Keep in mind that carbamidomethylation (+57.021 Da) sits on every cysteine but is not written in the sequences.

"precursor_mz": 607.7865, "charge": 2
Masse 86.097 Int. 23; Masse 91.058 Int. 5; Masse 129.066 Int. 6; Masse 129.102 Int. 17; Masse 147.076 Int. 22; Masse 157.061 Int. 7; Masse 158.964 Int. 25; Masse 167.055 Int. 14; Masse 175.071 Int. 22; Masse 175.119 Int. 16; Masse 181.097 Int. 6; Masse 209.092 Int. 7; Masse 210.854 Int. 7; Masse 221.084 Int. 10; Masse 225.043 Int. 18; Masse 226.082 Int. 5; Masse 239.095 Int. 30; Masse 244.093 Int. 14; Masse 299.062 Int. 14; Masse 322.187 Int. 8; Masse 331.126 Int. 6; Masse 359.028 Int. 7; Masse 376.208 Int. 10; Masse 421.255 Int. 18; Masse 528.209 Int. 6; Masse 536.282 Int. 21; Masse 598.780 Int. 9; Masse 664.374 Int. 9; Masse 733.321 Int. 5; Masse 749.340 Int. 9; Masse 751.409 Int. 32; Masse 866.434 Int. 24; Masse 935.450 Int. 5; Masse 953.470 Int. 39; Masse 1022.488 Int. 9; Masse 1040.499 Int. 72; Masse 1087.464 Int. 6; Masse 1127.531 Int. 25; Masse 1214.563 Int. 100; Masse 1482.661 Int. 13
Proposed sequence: SSSSDSKDVFR
Reliability: 99%
Formula: C49H79N15O21; Monoisotopic mass: 1213.5575 Da; Mass error: +0.8 ppm; Backbone bonds with an ion: 10 of 10; Source protein: Uncharacterized protein (NCAV_1491, A0A2K5ASQ7); Position in protein: 61-71; Species: Candidatus Nitrosocaldus; Neutral mass: 1213.558 Da; Order not fixed by the main ion series: none
Ion assignments:
  147.076 a2+
  157.061 b2-H2O+
  175.071 b2+
  175.119 y1+
  244.093 b3-H2O+
  322.187 y2+
  331.126 b4-H2O+
  376.208 y6++
  421.255 y3+
  536.282 y4+
  598.780 prec-H2O++
  664.374 y5+
  751.409 y6+
  866.434 y7+
  935.450 y8-H2O+
  953.470 y8+
  1022.488 y9-H2O+
  1040.499 y9+
  1127.531 y10+
  1214.563 prec+

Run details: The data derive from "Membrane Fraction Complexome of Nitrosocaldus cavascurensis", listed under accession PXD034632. The sample material stems from Candidatus Nitrosocaldus cavascurensis. The study investigates the subunit composition of the archaeal ammonia monooxygenase (AMO) complex using blue-native PAGE complexome profiling of membrane protein complexes. This dataset covers the thermophilic ammonia-oxidizing archaeon Nitrosocaldus cavascurensis, grown as a bioreactor batch culture; selected gel bands from one membrane preparation were analysed by mass spectrometry. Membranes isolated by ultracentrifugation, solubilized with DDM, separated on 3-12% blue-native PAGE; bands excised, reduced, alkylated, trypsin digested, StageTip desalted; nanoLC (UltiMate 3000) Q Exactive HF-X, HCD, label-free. Sample conditions: material: cell membrane fraction; medium: freshwater medium with 1 mM ammonium chloride and 1 mM pyruvate; setting: bioreactor batch culture at 68 °C, pH 7.0; extract: n-dodecyl-beta-D-maltoside solubilized membrane proteins, blue-native PAGE gel bands. Digestion of the proteins employed trypsin. Note that fragments of known charge are reported as if singly charged.